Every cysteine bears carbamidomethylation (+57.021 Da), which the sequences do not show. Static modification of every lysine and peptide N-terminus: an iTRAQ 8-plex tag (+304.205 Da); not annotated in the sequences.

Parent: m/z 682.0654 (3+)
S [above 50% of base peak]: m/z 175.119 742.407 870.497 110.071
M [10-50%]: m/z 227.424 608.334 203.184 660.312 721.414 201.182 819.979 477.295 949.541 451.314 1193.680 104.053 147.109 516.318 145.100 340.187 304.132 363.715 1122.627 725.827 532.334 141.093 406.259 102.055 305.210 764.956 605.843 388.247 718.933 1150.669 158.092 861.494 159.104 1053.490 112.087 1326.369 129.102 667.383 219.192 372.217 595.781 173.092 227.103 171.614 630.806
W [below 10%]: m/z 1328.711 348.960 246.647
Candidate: TAMLLALQRPELVER
Est. probability: 0.99
Mods: only the fixed ones
Precursor mass error: -3.6 ppm
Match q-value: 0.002
Organism: Capra hircus
Measured neutral mass: 2043.174 Da
Residues whose order the peaks leave open: A6-R9, P10-E11, L12-E14
Assignments:
175.119,y1
516.318,y4
742.407,y6
605.843,y10 2+
718.933,y12 2+
819.979,y14 2+
406.259,b1
477.295,b2
608.334,b3
721.414,b4
764.956,b11 2+
158.092,y1-NH3
1122.627,y9-NH3
1193.680,y10-NH3
340.187,internal PEL
102.055,imm. E
104.053,imm. M
112.087,imm. R-NH3
305.210,cleaved tag

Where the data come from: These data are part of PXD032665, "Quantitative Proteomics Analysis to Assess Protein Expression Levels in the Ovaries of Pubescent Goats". The sample comes from Capra hircus. The sample: strain: Anhui white goat; material: ovary; itraq mix: prepubertal and pubertal ovaries. Proteolytic enzyme: trypsin. The experiment used Q Exactive HF as its mass spectrometer.